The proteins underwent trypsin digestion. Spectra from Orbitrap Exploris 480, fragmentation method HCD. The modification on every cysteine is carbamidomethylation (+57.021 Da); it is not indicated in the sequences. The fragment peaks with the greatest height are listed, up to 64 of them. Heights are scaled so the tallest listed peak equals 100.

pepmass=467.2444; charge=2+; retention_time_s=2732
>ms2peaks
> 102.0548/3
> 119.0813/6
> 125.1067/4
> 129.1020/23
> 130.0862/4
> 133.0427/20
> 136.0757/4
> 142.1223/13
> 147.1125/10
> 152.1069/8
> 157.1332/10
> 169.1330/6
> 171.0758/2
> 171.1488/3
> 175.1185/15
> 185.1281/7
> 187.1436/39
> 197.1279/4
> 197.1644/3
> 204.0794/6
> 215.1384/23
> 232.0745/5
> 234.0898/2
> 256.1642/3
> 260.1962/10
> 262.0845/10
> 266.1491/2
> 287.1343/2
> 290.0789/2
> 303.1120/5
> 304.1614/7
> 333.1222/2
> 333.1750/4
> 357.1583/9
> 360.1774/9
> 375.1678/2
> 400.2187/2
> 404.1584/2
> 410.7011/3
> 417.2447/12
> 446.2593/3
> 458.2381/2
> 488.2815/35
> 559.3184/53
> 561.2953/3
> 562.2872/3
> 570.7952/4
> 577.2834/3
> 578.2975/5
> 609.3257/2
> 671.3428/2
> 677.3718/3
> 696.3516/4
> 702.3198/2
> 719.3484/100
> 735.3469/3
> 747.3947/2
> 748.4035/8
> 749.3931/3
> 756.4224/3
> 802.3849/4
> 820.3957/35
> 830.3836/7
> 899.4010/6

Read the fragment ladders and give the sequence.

The neutral mass calculated from the precursor m/z 467.2444 and charge 2+ is 932.474 Da.

Beginning at water plus a proton (19.018), read the y ions from the C-terminus:
y1 175.1185: +156.1007 = R
y2 304.1614: +129.0429 = E
y3 417.2447: +113.0833 = L/I
y4 488.2815: +71.0368 = A
y5 559.3184: +71.0369 = A
y6 719.3484: +160.0300 = C(+57.02)
y7 820.3957: +101.0473 = T
Remainder from the last y ion to MH+: 113.09 = L/I

b series (read from the N-terminus; start 1.007, a proton):
b2 215.1384: +214.1311 = possibly L/I + T (order not shown)
b3 375.1678: +160.0294 = C(+57.02)

The match is LTCAAIER (calculated mass 932.475 Da). Note that the steps do not separate L from I.

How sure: very high
Marked peaks: {"imm E": 102.0548, "imm C(cam)": 133.0427, "int. AI-CO": 157.1332, "y1+": 175.1185, "int. AI": 185.1281, "a2+": 187.1436, "b2-H2O+": 197.1279, "int. CA-CO": 204.0794, "b2+": 215.1384, "int. CA": 232.0745, "int. TC-CO": 234.0898, "int. AAI": 256.1642, "int. TC": 262.0845, "y2-NH3+": 287.1343, "int. CAA": 303.1120, "y2+": 304.1614, "int. TCA": 333.1222, "b3-H2O+": 357.1583, "y6++": 360.1774, "b3+": 375.1678, "y3-NH3+": 400.2187, "int. TCAA": 404.1584, "y7++": 410.7011, "y3+": 417.2447, "prec-H2O++": 458.2381, "y4+": 488.2815, "y5+": 559.3184, "y6-NH3+": 702.3198, "y6+": 719.3484, "y7-H2O+": 802.3849, "y7+": 820.3957}
Further peaks fit a co-eluting peptide: M[Oxidation]KETAESYLGEK, charge 3, m/z 467.89; its peaks: y1+ 147.1125, y3+ 333.1750, y4+ 446.2593, y5+ 609.3257, y6+ 696.3516